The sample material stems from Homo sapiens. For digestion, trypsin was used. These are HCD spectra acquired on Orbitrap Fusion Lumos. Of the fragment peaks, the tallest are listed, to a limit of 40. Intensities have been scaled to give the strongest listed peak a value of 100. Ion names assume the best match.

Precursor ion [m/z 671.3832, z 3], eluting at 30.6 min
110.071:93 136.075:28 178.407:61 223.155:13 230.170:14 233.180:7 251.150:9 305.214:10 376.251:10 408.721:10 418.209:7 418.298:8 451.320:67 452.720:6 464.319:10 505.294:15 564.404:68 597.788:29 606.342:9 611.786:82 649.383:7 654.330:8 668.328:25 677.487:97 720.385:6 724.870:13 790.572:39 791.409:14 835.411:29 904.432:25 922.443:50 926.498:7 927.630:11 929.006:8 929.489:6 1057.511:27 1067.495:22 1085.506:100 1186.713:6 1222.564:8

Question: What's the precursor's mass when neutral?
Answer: 2011.128 Da, calculated as (m/z − 1.00728) × 3.

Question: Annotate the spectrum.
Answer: 110.071 is immonium H, 136.075 is immonium Y, 223.155 is int(HI-CO), 251.150 is int(HI), 305.214 is cleaved tag, 376.251 is b1+, 451.320 is y1+, 464.319 is y5++, 505.294 is b2+, 564.404 is y2+, 606.342 is b3+, 611.786 is b8++, 668.328 is b9++, 677.487 is y3+, 720.385 is b4+, 724.870 is b10++, 790.572 is y4+, 835.411 is b5+, 904.432 is b6-H2O+, 922.443 is b6+, 927.630 is y5+, 1057.511 is a7+, 1067.495 is b7-H2O+, 1085.506 is b7+, 1222.564 is b8+

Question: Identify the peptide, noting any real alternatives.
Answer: {"[TMTpro]-AETNDSYHIILK[TMTpro]": 0.99}